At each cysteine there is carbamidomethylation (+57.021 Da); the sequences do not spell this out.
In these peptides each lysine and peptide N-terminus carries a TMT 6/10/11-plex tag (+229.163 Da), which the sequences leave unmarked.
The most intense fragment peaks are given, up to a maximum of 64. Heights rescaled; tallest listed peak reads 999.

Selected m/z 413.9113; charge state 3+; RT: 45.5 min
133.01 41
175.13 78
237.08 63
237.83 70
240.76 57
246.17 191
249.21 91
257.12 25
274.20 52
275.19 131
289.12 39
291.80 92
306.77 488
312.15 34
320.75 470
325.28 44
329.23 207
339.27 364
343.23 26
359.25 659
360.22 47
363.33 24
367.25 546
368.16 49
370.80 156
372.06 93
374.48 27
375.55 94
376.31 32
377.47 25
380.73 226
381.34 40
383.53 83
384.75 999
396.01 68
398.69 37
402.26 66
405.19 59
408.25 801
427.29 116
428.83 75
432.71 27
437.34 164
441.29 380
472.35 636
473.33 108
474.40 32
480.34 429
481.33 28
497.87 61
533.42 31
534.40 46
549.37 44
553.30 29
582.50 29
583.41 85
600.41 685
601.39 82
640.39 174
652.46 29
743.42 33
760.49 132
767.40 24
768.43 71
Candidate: HLCQLLAR
Assignment confidence: very strong
PTMs: only the fixed ones; Molecular formula: C51[13C]4H95N16[15N]O13S; Calculated monoisotopic mass: 1238.7121 Da; Precursor mass error: +0.0 ppm; Backbone bonds with an ion: 7 of 7; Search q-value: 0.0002; Protein: F-box/LRR-repeat protein 18 (FBXL18, Q96ME1)
Assigned peaks: {"y1": 175.13, "y2": 246.17, "y3": 359.25, "y4": 472.35, "y5": 600.41, "y6": 760.49, "y6++": 380.73, "y7++": 437.34, "b1": 367.25, "b2": 480.34, "b3": 640.39, "b3++": 320.75, "b4": 768.43, "b4++": 384.75, "b5++": 441.29, "b6++": 497.87, "b7++": 533.42, "y5-NH3": 583.41, "y6-NH3": 743.42, "a1": 339.27, "parent-H2O+++": 408.25, "y3 M+1": 360.22, "b1 M+1": 368.16, "y4 M+1": 473.33, "b2 M+1": 481.33, "y5 M+1": 601.39}

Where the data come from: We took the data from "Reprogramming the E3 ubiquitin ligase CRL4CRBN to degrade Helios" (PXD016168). Source species: Homo sapiens. Conditions of this sample: run type: fraction series; strain: Jurkat; material: cells; health: T-cell acute lymphoblastic leukemia cell line; time: 4 hours; tmt channels: vehicle (DMSO) x3, ALV1 1 µM, ALV2 1 µM; fraction: 9. The protein sample was treated with trypsin for digestion. MS2 spectra: CID, acquired on Orbitrap Fusion Lumos. MS2 resolution: low (0.5 m/z tolerance).